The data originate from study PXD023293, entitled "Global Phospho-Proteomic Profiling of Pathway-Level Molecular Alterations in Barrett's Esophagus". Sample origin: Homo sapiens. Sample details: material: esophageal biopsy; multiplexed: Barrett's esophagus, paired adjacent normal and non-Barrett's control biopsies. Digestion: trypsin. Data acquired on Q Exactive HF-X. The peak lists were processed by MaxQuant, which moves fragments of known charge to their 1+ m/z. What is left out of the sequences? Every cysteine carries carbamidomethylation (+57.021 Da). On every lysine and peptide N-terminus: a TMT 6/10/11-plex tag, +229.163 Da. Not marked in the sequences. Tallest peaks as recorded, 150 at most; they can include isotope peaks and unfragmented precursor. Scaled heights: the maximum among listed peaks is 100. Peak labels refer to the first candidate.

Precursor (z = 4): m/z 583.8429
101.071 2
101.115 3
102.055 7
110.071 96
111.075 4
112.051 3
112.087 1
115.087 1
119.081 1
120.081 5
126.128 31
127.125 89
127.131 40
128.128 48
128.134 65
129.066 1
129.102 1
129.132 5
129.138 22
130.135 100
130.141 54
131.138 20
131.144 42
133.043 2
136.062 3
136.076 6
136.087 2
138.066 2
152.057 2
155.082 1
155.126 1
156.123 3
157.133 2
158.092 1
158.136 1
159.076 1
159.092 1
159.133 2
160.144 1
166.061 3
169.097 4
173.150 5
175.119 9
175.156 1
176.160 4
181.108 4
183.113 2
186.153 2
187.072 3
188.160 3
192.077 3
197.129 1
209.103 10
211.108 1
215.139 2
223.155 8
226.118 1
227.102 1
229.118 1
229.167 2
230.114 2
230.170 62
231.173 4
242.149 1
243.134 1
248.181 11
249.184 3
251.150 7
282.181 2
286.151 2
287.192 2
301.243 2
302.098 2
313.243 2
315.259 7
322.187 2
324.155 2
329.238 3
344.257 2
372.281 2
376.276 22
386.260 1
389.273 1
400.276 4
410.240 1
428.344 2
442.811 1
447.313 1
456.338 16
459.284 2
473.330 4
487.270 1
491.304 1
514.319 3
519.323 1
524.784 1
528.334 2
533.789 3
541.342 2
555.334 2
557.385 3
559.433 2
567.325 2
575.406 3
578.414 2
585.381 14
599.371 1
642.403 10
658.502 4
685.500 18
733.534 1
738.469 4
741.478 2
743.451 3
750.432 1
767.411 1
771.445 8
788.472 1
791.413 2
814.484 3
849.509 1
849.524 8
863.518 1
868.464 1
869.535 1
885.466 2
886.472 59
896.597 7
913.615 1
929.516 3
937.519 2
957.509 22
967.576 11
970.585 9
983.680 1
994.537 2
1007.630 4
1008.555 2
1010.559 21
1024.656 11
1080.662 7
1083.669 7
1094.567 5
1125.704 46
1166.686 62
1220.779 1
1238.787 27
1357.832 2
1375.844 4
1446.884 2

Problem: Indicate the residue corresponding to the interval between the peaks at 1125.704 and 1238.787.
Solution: The gap comes to 113.083. The residue that fits is leucine or isoleucine (L/I), residue mass 113.084.

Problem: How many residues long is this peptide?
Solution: Length: 14 residues.

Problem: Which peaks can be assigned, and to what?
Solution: 376.276 y1, 733.534 y2, 896.597 y3, 1024.656 y4, 1125.704 y5, 1238.787 y6, 1375.844 y7, 459.284 y7^3, 1446.884 y8, 456.338 b2, 642.403 b4, 771.445 b5, 886.472 b6, 957.509 b7, 1094.567 b8, 1007.630 y4-17, 1220.779 y6-18, 1357.832 y7-18, 868.464 b6-18, 791.413 b12-18^2, 315.259 a1, 428.344 a2, 557.385 a3, 743.451 a5, 929.516 a7, 1166.686 precursor^2, 159.076 EG-28 internal, 181.108 AH-28 internal, 187.072 EG internal, 197.129 LT-18 internal, 209.103 AH internal, 215.139 LT internal, 223.155 HL-28 internal, 230.114 TQ internal, 243.134 LE internal, 251.150 HL internal, 302.098 GED internal, 322.187 AHL internal, 750.432 TQYK internal, 101.071 immonium Q, 102.055 immonium E, 110.071 immonium H, 136.076 immonium Y, 230.170 tag ion, 126.128 tag reporter, 127.125 tag reporter, 127.131 tag reporter, 128.128 tag reporter, 128.134 tag reporter, 129.132 tag reporter, 129.138 tag reporter, 130.135 tag reporter, 130.141 tag reporter, 131.138 tag reporter, 131.144 tag reporter, 111.075 immonium H isotope, 231.173 tag ion isotope

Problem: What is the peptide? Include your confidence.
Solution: LLEGEDAHLTQYKK
Probability: 99%

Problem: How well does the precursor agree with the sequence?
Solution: The m/z calculates to 583.8424, so the error is +0.8 ppm.

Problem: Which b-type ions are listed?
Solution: b2, b4, b5, b6, b7 and b8.